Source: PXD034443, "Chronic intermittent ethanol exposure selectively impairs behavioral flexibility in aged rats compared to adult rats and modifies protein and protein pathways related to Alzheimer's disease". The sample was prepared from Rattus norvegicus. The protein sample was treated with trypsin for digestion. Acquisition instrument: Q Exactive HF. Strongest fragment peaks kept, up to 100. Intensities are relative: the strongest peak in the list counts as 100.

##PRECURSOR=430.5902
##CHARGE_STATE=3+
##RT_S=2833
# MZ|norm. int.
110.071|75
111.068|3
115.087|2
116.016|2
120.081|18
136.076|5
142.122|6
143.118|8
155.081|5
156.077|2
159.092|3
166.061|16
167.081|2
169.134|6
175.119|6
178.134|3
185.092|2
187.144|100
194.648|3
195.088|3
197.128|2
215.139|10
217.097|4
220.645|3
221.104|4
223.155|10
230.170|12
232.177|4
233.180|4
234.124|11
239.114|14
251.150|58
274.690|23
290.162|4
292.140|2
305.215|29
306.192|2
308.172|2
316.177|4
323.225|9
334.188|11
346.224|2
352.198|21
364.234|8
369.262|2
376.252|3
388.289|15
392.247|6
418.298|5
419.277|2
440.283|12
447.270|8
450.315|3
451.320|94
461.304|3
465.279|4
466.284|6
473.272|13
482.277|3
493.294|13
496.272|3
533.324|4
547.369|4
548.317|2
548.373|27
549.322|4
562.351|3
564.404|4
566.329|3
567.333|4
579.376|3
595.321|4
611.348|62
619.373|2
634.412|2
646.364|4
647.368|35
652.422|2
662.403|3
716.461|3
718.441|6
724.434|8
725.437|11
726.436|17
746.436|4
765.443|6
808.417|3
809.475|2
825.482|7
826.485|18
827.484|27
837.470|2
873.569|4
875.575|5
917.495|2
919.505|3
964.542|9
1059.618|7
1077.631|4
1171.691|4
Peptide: TLLHTLC(+57.02)K(+304.21)
Confidence: 0.95
Modifications: carbamidomethylation on C7 and a TMTpro tag on K8
Elemental formula: C51[13C]7H101N13[15N]2O15S
Calculated monoisotopic mass: 1288.7498 Da
Error: -0.8 ppm
Explained intensity: 43%
Backbone bonds with an ion: 5 of 7
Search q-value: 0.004
Source protein: Cytoskeleton-associated protein 5 (Ckap5, A0A8I6ALB1)
Peak assignments:
* 451.320 = y1 +K(+304.21)
* 611.348 = y2 +C(+57.02)
* 724.434 = y3 +L
* 825.482 = y4 +T
* 215.139 = b2 +TL
* 465.279 = b4 +LH
* 566.329 = b5 +T
* 1171.691 = y7-NH3
* 197.128 = b2-H2O
* 447.270 = b4-H2O
* 548.317 = b5-H2O
* 187.144 = a2
* 334.188 = int(LHT-H2O)
* 352.198 = int(LHT)
* 364.234 = int(LLH)
* 110.071 = Imm-H
* 305.215 = intact tag